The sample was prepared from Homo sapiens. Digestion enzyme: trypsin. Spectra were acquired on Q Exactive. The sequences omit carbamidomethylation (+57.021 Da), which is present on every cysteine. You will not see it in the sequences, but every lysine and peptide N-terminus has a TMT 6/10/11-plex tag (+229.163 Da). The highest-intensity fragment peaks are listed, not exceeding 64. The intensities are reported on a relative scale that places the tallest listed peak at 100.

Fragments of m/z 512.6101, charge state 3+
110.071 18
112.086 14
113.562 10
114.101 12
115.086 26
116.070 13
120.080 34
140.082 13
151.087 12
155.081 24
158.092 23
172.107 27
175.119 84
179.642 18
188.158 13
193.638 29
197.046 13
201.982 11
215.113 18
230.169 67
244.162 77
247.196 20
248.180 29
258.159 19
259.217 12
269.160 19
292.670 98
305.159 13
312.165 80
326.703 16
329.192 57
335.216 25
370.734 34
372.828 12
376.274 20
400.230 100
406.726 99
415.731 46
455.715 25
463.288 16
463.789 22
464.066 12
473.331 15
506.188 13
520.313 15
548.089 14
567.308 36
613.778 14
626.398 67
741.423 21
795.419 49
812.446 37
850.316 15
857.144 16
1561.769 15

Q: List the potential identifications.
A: RES(ph)LDILAPGR
Est. probability: 99%

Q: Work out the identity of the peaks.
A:
R-NH3 immonium: 112.09
int(PG): 155.08
y1-NH3: 158.09
y1: 175.12
b1++: 193.64
y2-NH3: 215.11
cleaved tag: 230.17
b2++: 258.16
b3-H3PO4++: 292.67
y3-NH3: 312.17
y3: 329.19
y4: 400.23
b5-H3PO4++: 406.73
b5++: 455.72
y6: 626.40
y7: 741.42
b5-H3PO4: 812.45

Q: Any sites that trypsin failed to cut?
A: 1, on the C-terminal side of R1.

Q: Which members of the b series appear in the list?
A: b1, b2 and b5.

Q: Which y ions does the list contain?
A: y1, y3, y4, y6 and y7.

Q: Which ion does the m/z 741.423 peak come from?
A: The ion y7 gives the peak at m/z 741.423; it corresponds to the last 7 residues (DILAPGR), charge 1+.